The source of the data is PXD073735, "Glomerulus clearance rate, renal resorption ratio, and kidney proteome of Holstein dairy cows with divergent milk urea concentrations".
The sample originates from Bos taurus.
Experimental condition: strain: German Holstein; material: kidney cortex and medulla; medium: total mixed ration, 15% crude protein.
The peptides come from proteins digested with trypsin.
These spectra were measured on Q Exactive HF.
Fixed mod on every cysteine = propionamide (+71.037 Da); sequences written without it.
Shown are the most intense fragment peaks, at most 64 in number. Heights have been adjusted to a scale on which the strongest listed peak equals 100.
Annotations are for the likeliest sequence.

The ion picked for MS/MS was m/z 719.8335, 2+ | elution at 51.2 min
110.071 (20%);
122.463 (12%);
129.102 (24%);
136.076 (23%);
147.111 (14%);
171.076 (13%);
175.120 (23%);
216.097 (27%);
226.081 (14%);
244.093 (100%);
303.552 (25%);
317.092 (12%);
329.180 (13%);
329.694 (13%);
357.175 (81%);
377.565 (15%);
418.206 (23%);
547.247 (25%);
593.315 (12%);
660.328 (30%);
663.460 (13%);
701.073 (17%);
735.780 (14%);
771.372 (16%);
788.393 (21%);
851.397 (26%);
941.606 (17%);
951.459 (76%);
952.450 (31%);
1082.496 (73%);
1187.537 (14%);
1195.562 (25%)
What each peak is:
136.076  Y immonium
175.120  y1
216.097  a2
226.081  b2-H2O
244.093  b2
329.180  a3
357.175  b3
418.206  y3
547.247  y4
660.328  y5
771.372  y6-NH3
788.393  y6
951.459  y7
1082.496  y8
1195.562  y9
Match: NELMYQLEQDR
Probability correct: 0.99
Lower-ranked matches: none found
Formula: C60H95N17O22S
Mass error: -2.3 ppm
Explained intensity: 66%
Cleavages seen: 8 of 10
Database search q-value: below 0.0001